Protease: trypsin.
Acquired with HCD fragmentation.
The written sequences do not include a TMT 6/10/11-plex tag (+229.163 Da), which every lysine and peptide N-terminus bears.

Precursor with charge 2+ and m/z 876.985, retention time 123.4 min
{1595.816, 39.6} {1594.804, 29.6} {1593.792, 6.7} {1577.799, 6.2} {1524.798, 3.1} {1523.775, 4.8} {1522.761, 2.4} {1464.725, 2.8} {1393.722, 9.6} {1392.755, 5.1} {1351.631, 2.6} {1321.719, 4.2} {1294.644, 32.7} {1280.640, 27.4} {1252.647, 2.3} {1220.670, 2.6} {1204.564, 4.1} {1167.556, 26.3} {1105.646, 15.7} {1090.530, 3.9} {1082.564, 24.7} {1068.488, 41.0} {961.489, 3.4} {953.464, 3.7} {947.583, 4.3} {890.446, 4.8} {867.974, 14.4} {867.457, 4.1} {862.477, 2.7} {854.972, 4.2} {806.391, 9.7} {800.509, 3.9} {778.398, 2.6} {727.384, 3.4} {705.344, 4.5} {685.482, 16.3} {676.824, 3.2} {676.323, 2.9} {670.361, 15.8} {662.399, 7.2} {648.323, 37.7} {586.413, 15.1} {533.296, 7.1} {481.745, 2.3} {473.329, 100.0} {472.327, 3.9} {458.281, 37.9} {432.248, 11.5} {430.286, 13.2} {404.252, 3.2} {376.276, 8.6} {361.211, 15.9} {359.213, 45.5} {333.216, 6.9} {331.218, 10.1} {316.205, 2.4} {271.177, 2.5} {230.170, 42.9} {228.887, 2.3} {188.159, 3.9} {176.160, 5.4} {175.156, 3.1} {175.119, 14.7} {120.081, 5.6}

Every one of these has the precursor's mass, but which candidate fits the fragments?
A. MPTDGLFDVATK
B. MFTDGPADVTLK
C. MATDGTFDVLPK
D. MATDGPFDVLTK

The answer is MATDGTFDVLPK, option C. Matches (b and y ions) = 3 for A, 3 for B, 20 for C and 10 for D.

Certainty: 99%
Peak labels:
  120.081 imm. F
  230.170 tag ion
  333.216 a1
  361.211 b1
  376.276 y1
  404.252 a2
  432.248 b2
  473.329 y2
  533.296 b3
  586.413 y3
  648.323 b4
  685.482 y4
  705.344 b5
  778.398 a6
  800.509 y5
  806.391 b6
  867.974 p-H2O 2+
  947.583 y6
  953.464 b7
  1068.488 b8
  1105.646 y8
  1167.556 b9
  1220.670 y9
  1252.647 a10
  1280.640 b10
  1321.719 y10
  1392.755 y11